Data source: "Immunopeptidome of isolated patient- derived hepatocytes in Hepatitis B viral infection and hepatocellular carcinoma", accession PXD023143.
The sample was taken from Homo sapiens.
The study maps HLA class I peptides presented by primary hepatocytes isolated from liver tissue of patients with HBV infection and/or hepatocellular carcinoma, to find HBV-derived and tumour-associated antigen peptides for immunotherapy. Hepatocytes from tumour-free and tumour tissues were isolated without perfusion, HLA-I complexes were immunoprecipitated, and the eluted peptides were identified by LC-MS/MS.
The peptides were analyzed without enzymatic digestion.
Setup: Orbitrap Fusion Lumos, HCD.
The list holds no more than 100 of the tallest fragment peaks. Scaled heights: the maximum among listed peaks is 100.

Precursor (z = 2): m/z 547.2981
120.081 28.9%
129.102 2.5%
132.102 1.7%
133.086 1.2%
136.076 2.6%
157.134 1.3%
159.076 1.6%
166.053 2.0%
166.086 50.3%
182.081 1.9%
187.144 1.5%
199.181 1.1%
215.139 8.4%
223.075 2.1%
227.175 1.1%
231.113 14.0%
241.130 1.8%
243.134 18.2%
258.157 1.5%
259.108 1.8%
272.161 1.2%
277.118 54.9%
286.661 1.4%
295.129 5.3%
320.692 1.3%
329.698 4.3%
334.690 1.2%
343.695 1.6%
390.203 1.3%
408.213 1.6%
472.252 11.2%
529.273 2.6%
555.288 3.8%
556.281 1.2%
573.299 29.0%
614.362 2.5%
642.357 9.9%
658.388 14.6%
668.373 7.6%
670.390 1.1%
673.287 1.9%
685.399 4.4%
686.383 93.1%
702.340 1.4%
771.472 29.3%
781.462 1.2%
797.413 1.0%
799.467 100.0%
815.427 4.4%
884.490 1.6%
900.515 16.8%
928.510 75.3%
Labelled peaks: 166.086 [y1 +F] | 295.129 [y2 +E] | 408.213 [y3 +L] | 258.157 [b2 +TR] | 472.252 [b4 +VD] | 573.299 [b5 +T] | 686.383 [b6 +I] | 343.695 [b6^2+] | 799.467 [b7 +L] | 928.510 [b8 +E] | 277.118 [y2-H2O] | 390.203 [y3-H2O] | 241.130 [b2-NH3] | 555.288 [b5-H2O] | 668.373 [b6-H2O] | 334.690 [b6-H2O^2+] | 781.462 [b7-H2O] | 658.388 [a6] | 771.472 [a7] | 900.515 [a8] | 187.144 [int. TI-CO] | 199.181 [int. IL-CO] | 215.139 [int. TI] | 227.175 [int. IL] | 243.134 [int. LE] | 120.081 [Imm-F]
Candidate sequences: {"TRVDTILEF": "99%"}
Modified residues: none | Calculated mass: 1092.5815 Da | Share of listed intensity explained: 88% | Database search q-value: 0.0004 | Taxon: Homo sapiens | Stretches of unproven order: T1-R2, V3-D4